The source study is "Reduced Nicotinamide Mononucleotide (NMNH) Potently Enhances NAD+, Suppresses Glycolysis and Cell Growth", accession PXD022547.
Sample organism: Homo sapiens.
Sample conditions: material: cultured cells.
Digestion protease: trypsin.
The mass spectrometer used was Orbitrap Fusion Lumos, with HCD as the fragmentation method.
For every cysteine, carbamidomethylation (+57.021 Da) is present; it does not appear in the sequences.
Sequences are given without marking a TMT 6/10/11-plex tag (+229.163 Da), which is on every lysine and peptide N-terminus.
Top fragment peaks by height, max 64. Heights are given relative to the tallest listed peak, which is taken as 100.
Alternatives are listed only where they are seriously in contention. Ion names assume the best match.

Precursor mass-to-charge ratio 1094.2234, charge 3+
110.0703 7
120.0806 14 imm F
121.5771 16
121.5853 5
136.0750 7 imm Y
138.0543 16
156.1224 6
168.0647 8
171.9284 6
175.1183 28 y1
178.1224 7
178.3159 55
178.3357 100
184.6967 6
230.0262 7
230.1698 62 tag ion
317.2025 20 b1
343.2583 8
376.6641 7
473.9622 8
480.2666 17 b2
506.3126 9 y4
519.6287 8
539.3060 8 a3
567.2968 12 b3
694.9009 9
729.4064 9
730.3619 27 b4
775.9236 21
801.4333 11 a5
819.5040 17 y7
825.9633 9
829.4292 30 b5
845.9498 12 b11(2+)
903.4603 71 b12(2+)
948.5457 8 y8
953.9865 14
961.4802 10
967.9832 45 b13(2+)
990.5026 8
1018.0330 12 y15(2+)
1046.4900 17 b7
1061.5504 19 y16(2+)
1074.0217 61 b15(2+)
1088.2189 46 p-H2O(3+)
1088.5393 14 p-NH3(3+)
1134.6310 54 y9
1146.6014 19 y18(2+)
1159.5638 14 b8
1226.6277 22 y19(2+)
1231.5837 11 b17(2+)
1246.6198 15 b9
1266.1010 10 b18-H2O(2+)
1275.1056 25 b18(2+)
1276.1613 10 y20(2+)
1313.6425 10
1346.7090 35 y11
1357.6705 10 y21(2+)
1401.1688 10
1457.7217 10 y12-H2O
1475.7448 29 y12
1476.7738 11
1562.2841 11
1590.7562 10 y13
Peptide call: SYSYVCGISSKDEPDWESLIFLAR [confident, 99%]
PTMs: only the fixed ones
Elemental formula: C143[13C]8H228N32[15N]2O45S
Calculated monoisotopic mass: 3279.6528 Da
Bonds covered: 18 of 23
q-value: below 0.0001
Taxon: Homo sapiens
Stretches of unproven order: S10-K11, P14-D15, F21-A23